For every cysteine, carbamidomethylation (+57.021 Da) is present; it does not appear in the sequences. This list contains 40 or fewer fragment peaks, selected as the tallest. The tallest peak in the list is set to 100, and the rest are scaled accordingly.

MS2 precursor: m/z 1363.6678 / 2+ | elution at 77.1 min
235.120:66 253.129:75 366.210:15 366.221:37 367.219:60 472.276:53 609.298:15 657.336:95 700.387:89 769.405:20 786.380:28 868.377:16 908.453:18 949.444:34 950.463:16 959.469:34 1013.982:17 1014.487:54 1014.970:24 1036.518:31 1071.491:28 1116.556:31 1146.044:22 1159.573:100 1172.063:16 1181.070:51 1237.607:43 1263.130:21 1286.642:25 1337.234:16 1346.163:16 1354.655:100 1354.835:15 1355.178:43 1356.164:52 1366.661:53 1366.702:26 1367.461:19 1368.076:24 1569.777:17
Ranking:
- TTGIVLDSGDGVTHDVPIYEGYALPH (confidence 90%)
Mods: none; Chemical formula: C122H184N30O41; Monoisotopic mass: 2725.3235 Da; Precursor error: -0.9 ppm; Cleavages seen: 10 of 25; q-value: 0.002; Observed mass: 2725.321 Da; Specificity: one end was not made by the enzyme; Order taken from the database: T1-V5, S8-D10, G11-V16, P17-I18, G21-A23, P25-H26
Ions assigned: y2-H2O+ (235.120), y2+ (253.129), y3+ (366.210), b5+ (472.276), y6+ (657.336), b7+ (700.387), b8-H2O+ (769.405), y7+ (786.380), y8+ (949.444), b10+ (959.469), y19++ (1013.982), y20++ (1071.491), y10+ (1159.573), b23-H2O++ (1172.063), b23++ (1181.070), b24++ (1237.607), p-H2O++ (1354.655)

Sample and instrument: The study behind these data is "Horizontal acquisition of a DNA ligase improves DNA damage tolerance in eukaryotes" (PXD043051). This sample is of Adineta vaga origin. Sample details: material: whole animal soluble protein extract. The proteins underwent trypsin digestion. Run on timsTOF Pro.